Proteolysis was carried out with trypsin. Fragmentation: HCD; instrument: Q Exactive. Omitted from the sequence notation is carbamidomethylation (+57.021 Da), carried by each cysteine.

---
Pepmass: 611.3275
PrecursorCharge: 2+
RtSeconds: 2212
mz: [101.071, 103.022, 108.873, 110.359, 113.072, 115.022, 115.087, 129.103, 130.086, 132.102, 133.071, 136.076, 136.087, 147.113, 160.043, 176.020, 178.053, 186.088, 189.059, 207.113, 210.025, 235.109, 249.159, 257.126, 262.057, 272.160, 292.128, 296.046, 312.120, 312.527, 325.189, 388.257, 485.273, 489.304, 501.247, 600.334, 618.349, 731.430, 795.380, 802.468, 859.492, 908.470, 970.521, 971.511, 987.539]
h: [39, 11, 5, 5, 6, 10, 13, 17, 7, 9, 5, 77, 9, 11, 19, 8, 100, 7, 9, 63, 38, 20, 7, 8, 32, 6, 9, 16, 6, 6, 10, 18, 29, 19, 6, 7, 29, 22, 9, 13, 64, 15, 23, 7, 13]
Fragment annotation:
147.113	y1
388.257	y4
489.304	y5
618.349	y6
731.430	y7
802.468	y8
859.492	y9
987.539	y10
235.109	b2
129.103	y1-H2O
130.086	y1-NH3
600.334	y6-H2O
970.521	y10-NH3
485.273	y10-H2O 2+
207.113	a2
186.088	internal-QG
257.126	internal-QGA
272.160	internal-TGL
292.128	internal-YQ
101.071	Imm-Q
136.076	Imm-Y
Peptide: AYQGAIETGLAK [0.99]
Modifications: none
Explained intensity: 58%
Backbone bonds with an ion: 8 of 11
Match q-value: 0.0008
Precursor neutral mass: 1220.640 Da